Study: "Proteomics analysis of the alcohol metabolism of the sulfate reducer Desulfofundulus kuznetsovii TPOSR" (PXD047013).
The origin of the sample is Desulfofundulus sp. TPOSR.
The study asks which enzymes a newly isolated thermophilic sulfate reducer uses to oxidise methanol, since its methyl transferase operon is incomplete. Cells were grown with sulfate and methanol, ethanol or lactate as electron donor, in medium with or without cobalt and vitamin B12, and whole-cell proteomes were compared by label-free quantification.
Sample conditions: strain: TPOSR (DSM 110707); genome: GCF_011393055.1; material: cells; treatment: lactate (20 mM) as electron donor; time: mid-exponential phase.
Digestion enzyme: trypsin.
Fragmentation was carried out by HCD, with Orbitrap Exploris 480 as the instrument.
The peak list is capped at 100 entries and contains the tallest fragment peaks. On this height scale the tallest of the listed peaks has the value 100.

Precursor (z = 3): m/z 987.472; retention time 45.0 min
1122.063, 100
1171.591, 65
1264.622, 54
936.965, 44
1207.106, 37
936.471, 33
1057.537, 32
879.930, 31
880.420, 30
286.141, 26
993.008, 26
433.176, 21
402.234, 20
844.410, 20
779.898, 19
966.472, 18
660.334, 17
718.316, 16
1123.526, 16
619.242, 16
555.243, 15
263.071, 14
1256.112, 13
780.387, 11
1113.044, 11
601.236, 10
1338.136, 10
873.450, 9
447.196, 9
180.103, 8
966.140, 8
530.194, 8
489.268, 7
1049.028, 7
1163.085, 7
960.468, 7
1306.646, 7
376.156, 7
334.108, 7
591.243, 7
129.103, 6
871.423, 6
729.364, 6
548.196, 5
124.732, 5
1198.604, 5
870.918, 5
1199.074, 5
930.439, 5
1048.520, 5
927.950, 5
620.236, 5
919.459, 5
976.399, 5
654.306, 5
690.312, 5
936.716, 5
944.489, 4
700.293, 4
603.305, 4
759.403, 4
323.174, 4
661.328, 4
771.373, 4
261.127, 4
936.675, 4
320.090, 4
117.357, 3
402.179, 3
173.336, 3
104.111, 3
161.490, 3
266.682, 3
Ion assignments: y4 at 402.234; y5 at 489.268; y6 at 603.305; y7 at 660.334; y8 at 759.403; y9 at 873.450; y10 at 944.489; y14++ at 729.364; y15++ at 779.898; y16++ at 844.410; y17++ at 879.930; y18++ at 936.471; y19++ at 993.008; y20++ at 1057.537; y21++ at 1122.063; y22++ at 1171.591; y23++ at 1207.106; y24++ at 1264.622; y25++ at 1338.136; b3 at 286.141; b4 at 433.176; b5 at 548.196; b6 at 619.242; b7 at 718.316; b9 at 976.399; y1-H2O at 129.103; y15-NH3++ at 771.373; y17-H2O++ at 870.918; y17-NH3++ at 871.423; y18-NH3++ at 927.950; y20-H2O++ at 1048.520; y20-NH3++ at 1049.028; y21-H2O++ at 1113.044; y22-NH3++ at 1163.085; y23-NH3++ at 1198.604; y24-NH3++ at 1256.112; b5-H2O at 530.194; b6-CH4SO at 555.243; b6-H2O at 601.236; b7-H2O at 700.293; a7 at 690.312; p-CH4SO+++ at 966.140; int(LM(+15.99)) at 261.127; int(M(+15.99)D) at 263.071; int(M(+15.99)DA) at 334.108; int(DLM(+15.99)) at 376.156; int(LM(+15.99)DA) at 447.196; y18++ M+1 at 936.965; p-CH4SO+++ M+1 at 966.472
Proposed peptide: GDLM(+15.99)DAVEEILAETNRENANVGNSPSAK (0.99)
Chemical formula: C120H198N36O49S
Calculated monoisotopic mass: 2959.3829 Da
Matched intensity: 84%
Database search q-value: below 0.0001
Protein match: Ribonucleoside-triphosphate reductase class III catalytic subunit (SAMN02745219_00654, A0A1M6CET6)
Location: 99-126
Measured neutral mass: 2959.394 Da
Residues the ladder does not order: G1-L3, N15-N18, P25-K28